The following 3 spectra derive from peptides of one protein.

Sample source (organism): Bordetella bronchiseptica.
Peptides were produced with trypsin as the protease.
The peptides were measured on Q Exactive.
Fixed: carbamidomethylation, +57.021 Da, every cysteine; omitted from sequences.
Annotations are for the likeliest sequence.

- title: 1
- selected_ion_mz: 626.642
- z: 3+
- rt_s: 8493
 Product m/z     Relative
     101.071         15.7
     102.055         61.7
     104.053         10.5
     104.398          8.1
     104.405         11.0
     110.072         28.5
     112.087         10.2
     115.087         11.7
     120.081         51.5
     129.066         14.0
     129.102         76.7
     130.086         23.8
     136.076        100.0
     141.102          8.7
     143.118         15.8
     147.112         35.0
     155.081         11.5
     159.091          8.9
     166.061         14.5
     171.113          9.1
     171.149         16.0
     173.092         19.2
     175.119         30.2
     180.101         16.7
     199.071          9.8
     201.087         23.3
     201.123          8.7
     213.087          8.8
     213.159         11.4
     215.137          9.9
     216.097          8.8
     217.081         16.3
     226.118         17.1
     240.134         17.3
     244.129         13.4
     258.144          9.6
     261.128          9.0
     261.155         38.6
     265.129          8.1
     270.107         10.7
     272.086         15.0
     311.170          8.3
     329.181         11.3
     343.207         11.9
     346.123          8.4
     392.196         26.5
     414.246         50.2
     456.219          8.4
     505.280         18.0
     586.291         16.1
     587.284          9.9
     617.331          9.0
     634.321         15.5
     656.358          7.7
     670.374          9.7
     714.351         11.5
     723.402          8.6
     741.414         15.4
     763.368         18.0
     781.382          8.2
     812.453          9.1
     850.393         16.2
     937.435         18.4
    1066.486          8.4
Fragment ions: y1 147.112, y2 261.155, y3 392.196, y4 505.280, y5 634.321, y6 763.368, y7 850.393, y8 937.435, y9 1066.486, b2 258.144, b6 670.374, b7 741.414, b8 812.453, y1-H2O 129.102, y1-NH3 130.086, y2-NH3 244.129, b2-H2O 240.134, b7-H2O 723.402, a1 102.055, internal SEE 346.123, imm. M 104.053
ID: EKLVEAAAESSEELMNK - 99%

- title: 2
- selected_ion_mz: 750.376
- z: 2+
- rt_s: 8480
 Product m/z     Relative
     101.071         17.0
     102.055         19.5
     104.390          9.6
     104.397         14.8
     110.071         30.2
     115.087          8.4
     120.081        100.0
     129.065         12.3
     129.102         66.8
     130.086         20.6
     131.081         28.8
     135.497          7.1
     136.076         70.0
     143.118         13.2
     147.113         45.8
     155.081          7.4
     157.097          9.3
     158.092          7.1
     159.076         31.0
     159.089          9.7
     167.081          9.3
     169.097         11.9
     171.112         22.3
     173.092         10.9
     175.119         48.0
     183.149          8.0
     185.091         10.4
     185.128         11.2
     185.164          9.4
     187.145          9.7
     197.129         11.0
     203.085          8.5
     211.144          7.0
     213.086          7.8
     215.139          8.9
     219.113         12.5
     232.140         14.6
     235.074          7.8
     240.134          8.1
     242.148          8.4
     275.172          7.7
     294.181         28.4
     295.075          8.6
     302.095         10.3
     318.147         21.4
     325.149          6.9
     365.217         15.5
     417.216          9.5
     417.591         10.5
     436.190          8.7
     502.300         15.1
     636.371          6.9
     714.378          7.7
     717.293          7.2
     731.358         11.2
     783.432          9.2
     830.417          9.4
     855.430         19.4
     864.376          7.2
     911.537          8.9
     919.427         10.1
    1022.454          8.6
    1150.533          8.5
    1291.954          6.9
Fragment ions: y1 147.113, y2 294.181, y3 365.217, y6 636.371, y7 783.432, y8 911.537, b2 159.076, b7 717.293, b8 864.376, b10 1022.454, y1-H2O 129.102, y1-NH3 130.086, a2 131.081, internal ADD 302.095, imm. E 102.055, imm. F 120.081
ID: SADDAEKFSALAFK - 99%

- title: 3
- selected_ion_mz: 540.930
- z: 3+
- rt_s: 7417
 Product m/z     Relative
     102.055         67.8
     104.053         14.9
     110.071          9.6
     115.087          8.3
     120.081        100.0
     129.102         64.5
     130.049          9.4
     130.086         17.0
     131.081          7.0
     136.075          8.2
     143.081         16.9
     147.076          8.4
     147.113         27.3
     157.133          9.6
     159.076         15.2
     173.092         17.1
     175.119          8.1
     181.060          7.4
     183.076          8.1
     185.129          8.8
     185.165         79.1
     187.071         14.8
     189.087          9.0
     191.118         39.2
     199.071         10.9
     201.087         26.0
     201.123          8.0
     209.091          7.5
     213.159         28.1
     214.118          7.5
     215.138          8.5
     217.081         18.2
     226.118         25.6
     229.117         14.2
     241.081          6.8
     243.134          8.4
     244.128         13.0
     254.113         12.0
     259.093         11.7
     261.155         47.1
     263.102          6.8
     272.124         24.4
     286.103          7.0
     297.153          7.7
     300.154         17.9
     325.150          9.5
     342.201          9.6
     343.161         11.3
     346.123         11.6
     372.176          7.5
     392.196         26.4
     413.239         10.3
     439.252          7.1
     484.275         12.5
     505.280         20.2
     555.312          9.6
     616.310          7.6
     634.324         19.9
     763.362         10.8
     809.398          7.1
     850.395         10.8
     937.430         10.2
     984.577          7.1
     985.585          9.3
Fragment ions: y1 147.113, y2 261.155, y2^2+ 131.081, y3 392.196, y4 505.280, y5 634.324, y6 763.362, y7 850.395, y8 937.430, b2 213.159, b3 342.201, b4 413.239, b5 484.275, b6 555.312, y1-H2O 129.102, y1-NH3 130.086, y2-NH3 244.128, y5-H2O 616.310, a2 185.165, internal AAA 214.118, internal EAA-H2O 254.113, internal EAA 272.124, internal VEA 300.154, internal EAAA 343.161, internal SEE 346.123, internal EEL 372.176, imm. E 102.055, imm. M 104.053
ID: LVEAAAESSEELMNK - 99%

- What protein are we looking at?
  Elongation factor G 1 (fusA1, Q7WRC7).

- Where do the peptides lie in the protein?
  EKLVEAAAESSEELMNK (220-236), LVEAAAESSEELMNK (222-236), SADDAEKFSALAFK (308-321).

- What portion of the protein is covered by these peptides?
  The protein has 700 residues and they cover 31 of them (4%).